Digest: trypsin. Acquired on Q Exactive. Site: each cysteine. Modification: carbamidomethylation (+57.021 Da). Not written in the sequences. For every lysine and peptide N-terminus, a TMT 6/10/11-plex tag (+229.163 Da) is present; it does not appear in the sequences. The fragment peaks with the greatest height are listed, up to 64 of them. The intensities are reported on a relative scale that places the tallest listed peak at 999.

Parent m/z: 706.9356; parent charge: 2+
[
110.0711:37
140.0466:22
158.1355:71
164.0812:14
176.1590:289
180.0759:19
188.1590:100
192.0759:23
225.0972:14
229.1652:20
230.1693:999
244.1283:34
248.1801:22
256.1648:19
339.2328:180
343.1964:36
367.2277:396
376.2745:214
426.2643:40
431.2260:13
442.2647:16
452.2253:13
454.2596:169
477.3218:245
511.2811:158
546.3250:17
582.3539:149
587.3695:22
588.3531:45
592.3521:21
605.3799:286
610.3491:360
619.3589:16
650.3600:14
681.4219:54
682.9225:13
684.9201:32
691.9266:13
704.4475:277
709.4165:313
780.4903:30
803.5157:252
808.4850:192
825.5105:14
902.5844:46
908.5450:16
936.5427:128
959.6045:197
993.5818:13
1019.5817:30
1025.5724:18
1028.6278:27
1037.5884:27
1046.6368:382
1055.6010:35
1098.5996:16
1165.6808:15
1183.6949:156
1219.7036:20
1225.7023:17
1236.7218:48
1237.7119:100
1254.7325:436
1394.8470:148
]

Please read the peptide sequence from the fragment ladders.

A precursor at m/z 706.9356 with charge 2+ means a neutral mass of 1411.857 Da.

For the y series, read from the C-terminus and start from water plus a proton (19.018):
y1 376.2745: +357.2567 = K(+229.16)
y2 477.3218: +101.0473 = T
y3 605.3799: +128.0581 = Q
y4 704.4475: +99.0676 = V
y5 803.5157: +99.0682 = V
y6 902.5844: +99.0687 = V
y7 959.6045: +57.0201 = G
y8 1046.6368: +87.0323 = S
Intact peptide (MH+) less the final y ion: 366.23 = H with the terminal +229.16

b ladder as read from the N-terminus, with a proton (1.007) as the base:
b1 367.2277: +366.2204 = H with the terminal +229.16
b2 454.2596: +87.0319 = S
b3 511.2811: +57.0215 = G
b4 610.3491: +99.0680 = V
b5 709.4165: +99.0674 = V
b6 808.4850: +99.0685 = V
b7 936.5427: +128.0577 = Q
b8 1037.5884: +101.0457 = T
The last b ion falls 357.26 short of MH+ minus water, which corresponds to K(+229.16)

Peptide matched to the spectrum: HSGVVVQTK, computed mass 1411.855 Da.

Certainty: 99%
Assigned peaks: 110.07 -> Imm-H | 230.17 -> tag ion | 244.13 -> internal SGV | 256.16 -> internal GVV | 339.23 -> a1+ | 343.20 -> internal SGVV | 367.23 -> b1+ | 376.27 -> y1+ | 426.26 -> a2+ | 454.26 -> b2+ | 477.32 -> y2+ | 511.28 -> b3+ | 582.35 -> a4+ | 587.37 -> y3-H2O+ | 588.35 -> y3-NH3+ | 605.38 -> y3+ | 610.35 -> b4+ | 681.42 -> a5+ | 704.45 -> y4+ | 709.42 -> b5+ | 780.49 -> a6+ | 803.52 -> y5+ | 808.49 -> b6+ | 902.58 -> y6+ | 908.55 -> a7+ | 936.54 -> b7+ | 959.60 -> y7+ | 1019.58 -> b8-H2O+ | 1028.63 -> y8-H2O+ | 1037.59 -> b8+ | 1046.64 -> y8+